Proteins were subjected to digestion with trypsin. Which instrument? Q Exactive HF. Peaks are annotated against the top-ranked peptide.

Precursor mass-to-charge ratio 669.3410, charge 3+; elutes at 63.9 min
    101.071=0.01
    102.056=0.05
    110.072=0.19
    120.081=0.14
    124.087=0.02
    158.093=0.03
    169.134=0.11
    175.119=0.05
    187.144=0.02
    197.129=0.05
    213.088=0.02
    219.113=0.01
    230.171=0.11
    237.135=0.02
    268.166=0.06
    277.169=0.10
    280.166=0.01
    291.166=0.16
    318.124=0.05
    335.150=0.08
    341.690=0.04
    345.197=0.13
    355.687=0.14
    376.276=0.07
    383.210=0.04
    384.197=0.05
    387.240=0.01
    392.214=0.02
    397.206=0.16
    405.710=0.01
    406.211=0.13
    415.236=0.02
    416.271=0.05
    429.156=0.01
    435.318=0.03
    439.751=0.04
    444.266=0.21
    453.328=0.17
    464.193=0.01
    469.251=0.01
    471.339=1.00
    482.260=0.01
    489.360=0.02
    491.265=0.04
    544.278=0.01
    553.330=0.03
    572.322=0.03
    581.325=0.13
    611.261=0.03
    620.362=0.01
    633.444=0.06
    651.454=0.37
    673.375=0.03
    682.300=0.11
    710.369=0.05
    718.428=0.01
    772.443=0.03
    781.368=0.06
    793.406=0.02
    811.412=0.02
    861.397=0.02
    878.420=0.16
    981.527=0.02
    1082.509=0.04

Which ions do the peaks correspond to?
175.119 -> y1+ +R, 335.150 -> y2+ +C[+57.0215], 464.193 -> y3+ +E, 611.261 -> y4+ +F, 682.300 -> y5+ +A, 781.368 -> y6+ +V, 878.420 -> y7+ +P, 1082.509 -> y9+ +GF, 345.197 -> b1+ +[+229.1629]-D, 444.266 -> b2+ +V, 581.325 -> b3+ +H, 291.166 -> b3++, 710.369 -> b4+ +E, 355.687 -> b4++, 811.412 -> b5+ +T, 406.211 -> b5++, 981.527 -> b7+ +LG, 491.265 -> b7++, 158.093 -> y1-NH3+, 318.124 -> y2-NH3+, 861.397 -> y7-NH3+, 793.406 -> b5-H2O+, 397.206 -> b5-H2O++, 482.260 -> b7-H2O++, 416.271 -> a2+, 553.330 -> a3+, 169.134 -> internal PV-CO, 197.129 -> internal PV, 219.113 -> internal AF, 237.135 -> internal VH, 268.166 -> internal PVA, 415.236 -> internal LGFP, 544.278 -> internal PVAFE, 102.056 -> immonium E, 110.072 -> immonium H, 120.081 -> immonium F, 230.171 -> cleaved tag

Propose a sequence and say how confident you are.
[+229.1629]-DVHETLGFPVAFEC[+57.0215]R
Reliability: very high, 99%

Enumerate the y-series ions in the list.
y1, y2, y3, y4, y5, y6, y7 and y9.

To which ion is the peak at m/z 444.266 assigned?
Ion b2+ is the peak at m/z 444.266: the first 2 residues (DV), charge 1+.

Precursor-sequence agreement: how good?
The calculated m/z equals 669.3383; accordingly, the error equals +4.1 ppm.

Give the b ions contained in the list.
b1, b2, b3, b4, b5 and b7.